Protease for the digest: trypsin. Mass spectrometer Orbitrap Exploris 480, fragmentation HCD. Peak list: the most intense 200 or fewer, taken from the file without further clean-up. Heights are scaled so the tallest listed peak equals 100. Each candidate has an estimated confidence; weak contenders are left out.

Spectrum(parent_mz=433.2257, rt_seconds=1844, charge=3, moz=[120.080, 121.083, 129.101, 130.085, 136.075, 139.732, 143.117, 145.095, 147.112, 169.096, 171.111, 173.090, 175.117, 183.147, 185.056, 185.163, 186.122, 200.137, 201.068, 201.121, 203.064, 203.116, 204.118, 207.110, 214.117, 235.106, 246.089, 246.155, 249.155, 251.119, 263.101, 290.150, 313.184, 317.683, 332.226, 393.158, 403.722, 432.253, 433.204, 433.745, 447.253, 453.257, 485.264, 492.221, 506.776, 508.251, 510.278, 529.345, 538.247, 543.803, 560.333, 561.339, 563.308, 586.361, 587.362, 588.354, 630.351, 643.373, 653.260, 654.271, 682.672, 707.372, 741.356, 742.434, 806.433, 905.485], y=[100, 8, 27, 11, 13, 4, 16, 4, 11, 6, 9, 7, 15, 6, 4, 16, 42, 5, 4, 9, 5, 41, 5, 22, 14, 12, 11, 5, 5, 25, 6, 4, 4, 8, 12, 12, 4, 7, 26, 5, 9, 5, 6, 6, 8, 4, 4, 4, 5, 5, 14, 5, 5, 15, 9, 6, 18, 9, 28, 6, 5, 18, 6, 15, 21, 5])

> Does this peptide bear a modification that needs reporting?
Yes. Mods: oxidation on M6.

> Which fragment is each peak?
120.08 (F immonium), 121.08 (F immonium iso1), 129.10 (y1-H2O), 130.09 (y1-NH3), 147.11 (y1), 251.12 (a2), 313.18 (internal-NVV), 332.23 (y3), 393.16 (b3), 403.72 (y7^2), 447.25 (y4), 453.26 (y8^2), 492.22 (b4), 510.28 (y9^2), 560.33 (y5), 561.34 (y5 iso1), 643.37 (y6-CH4SO), 707.37 (y6), 806.43 (y7)

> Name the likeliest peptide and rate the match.
1. FMNVVM[+15.9949]LDGKK | 0.99

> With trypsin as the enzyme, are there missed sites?
The chain stayed uncut after K10, which makes 1.